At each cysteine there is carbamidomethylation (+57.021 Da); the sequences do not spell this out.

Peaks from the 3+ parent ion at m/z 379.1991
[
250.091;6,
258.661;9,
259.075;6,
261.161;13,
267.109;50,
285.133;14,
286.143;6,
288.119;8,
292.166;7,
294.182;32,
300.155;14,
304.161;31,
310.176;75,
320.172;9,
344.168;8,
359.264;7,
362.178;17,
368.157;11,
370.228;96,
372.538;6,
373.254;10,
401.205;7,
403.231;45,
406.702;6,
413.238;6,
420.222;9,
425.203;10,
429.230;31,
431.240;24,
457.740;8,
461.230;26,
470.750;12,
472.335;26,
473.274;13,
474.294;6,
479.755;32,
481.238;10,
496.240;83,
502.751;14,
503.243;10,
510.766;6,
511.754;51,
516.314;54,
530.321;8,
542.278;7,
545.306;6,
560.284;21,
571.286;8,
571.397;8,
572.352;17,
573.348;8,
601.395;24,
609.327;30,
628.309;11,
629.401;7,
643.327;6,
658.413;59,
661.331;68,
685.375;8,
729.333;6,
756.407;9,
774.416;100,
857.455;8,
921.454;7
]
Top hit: ITM(+15.99)LTEHFK
ID confidence: 0.99
Competing matches: -
Molecular formula: C51H82N12O15S; Calculated monoisotopic mass: 1134.5743 Da; Precursor mass error: +1.0 ppm; Cleavages seen: 7 of 8; Protein match: Small ribosomal subunit protein uS15 (rpsO, Q1DAM2); Protein positions: 36-44; Precursor neutral mass: 1134.575 Da; Residues whose order the peaks leave open: F8-K9
Peak assignments:
294.182	y2
344.168	b3-H2O
362.178	b3
368.157	int(TEH)
429.230	y7-CH4SO 2+
431.240	y3
461.230	y7 2+
479.755	y8-CH4SO 2+
481.238	int(LTEH)
502.751	y8-H2O 2+
503.243	y8-NH3 2+
511.754	y8 2+
542.278	y4-H2O
560.284	y4
643.327	y5-H2O
661.331	y5
756.407	y6-H2O
774.416	y6
857.455	y7-CH4SO
921.454	y7

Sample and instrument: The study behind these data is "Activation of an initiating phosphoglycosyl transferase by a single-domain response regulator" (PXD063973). Derived from Myxococcus xanthus DK 1622. The sample: strain: DK1622 background; material: cells. For digestion, trypsin was used. The instrument was Orbitrap Exploris 480, and the fragmentation method was HCD.